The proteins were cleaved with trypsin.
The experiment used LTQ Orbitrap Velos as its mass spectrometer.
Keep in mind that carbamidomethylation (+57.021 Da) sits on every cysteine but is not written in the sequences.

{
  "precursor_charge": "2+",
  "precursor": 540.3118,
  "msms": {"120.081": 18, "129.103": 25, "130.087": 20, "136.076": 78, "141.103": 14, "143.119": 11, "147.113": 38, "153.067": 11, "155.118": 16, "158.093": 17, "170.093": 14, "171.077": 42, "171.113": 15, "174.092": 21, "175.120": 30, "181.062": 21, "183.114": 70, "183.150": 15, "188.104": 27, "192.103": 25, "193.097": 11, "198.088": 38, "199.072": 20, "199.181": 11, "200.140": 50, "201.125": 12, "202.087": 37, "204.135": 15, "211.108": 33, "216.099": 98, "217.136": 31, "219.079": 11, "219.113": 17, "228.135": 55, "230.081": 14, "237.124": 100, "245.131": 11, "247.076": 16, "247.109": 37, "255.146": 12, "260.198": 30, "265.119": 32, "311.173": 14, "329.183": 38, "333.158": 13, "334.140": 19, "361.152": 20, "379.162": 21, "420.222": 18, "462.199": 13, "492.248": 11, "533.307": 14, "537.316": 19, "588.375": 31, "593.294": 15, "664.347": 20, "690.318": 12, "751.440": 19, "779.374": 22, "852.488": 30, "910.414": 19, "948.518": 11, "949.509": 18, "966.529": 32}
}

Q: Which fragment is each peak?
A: [(136.076, "imm Y"), (228.135, "b2"), (200.140, "a2"), (147.113, "y1"), (329.183, "b3"), (211.108, "b2-NH3"), (966.529, "y8"), (588.375, "y5"), (852.488, "y7"), (260.198, "y2"), (129.103, "y1-H2O"), (379.162, "internal NTY"), (361.152, "internal NTY-H2O"), (130.087, "y1-NH3"), (751.440, "y6"), (949.509, "y8-NH3"), (593.294, "b5"), (311.173, "b3-H2O"), (690.318, "b6-NH3"), (948.518, "y8-H2O"), (492.248, "b4")]

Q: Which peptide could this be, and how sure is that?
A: INTYTNLIK
Est. probability: 99%
Close rivals: none

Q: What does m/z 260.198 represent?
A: What appears at m/z 260.198 is y2, namely the last 2 residues (IK), charge 1+.